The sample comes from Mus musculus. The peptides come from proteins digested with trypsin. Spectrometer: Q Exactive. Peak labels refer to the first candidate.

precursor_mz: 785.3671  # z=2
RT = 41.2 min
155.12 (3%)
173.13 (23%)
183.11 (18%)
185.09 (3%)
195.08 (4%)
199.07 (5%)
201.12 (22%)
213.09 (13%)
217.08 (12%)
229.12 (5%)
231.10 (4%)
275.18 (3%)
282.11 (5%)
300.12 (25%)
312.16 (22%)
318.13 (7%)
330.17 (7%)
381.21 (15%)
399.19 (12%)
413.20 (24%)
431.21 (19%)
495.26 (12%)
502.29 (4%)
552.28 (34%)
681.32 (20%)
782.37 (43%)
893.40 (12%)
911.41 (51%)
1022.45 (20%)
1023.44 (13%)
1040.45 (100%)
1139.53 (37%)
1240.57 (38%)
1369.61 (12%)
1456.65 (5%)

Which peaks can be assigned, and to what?
381.21: y3 +SFK; 495.26: y4 +N; 552.28: y5 +G; 681.32: y6 +E; 782.37: y7 +T; 911.41: y8 +E; 1040.45: y9 +E; 1139.53: y10 +V; 1240.57: y11 +T; 1369.61: y12 +E; 1456.65: y13 +S; 201.12: b2 +LS; 330.17: b3 +E; 431.21: b4 +T; 893.40: y8-H2O; 1022.45: y9-H2O; 1023.44: y9-NH3; 183.11: b2-H2O; 312.16: b3-H2O; 413.20: b4-H2O; 173.13: a2; 199.07: internal SE-H2O; 213.09: internal ET-H2O; 217.08: internal SE; 229.12: internal VE; 231.10: internal ET; 300.12: internal SET-H2O; 318.13: internal SET

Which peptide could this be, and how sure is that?
LSETVEETEGNSFK (prob. 0.99)